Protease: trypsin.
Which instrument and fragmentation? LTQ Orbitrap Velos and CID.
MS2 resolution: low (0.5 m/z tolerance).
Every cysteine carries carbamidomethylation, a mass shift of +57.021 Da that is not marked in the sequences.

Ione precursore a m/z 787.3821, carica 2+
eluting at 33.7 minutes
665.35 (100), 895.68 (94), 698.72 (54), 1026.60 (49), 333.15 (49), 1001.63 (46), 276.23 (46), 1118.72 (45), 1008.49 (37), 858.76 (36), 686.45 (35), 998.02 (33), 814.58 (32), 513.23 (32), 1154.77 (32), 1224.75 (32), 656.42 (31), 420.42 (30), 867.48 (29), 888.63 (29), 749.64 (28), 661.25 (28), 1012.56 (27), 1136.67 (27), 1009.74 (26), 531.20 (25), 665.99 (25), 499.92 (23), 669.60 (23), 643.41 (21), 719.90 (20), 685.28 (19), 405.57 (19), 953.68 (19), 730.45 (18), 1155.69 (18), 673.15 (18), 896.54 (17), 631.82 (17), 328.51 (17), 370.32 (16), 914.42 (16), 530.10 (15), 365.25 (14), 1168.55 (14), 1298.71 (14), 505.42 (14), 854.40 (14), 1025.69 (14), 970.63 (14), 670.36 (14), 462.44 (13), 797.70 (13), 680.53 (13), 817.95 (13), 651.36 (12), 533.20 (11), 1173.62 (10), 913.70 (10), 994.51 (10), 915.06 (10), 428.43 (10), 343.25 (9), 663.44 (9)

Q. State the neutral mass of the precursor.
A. It is 1572.750 Da, since (m/z − 1.00728) × 2 gives that value.

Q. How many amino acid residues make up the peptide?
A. 14 residues in total.

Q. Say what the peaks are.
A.
276.23 y2 +PC
333.15 y3 +G
420.42 y4 +S
661.25 y6 +IQ
888.63 y8 +KV
1001.63 y9 +I
665.35 y12²⁺ +GRD
686.45 b6
814.58 b7 +K
913.70 b8 +V
1026.60 b9 +I
1154.77 b10 +Q
1298.71 b12 +SG
698.72 b13²⁺ +P
643.41 y6-H2O
669.60 b6-NH3
895.68 b8-H2O
1009.74 b9-NH3
1136.67 b10-H2O
1224.75 b11-NH3
1155.69 b10 iso1

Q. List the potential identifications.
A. EDGRDIKVIQSGPC, very strong, 99%

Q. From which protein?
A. Serine protease inhibitor Kazal-type 1 (SPINK2, A0A4X1TSF7), residues 72 to 85; the same sequence is also encoded elsewhere (other genes: 1).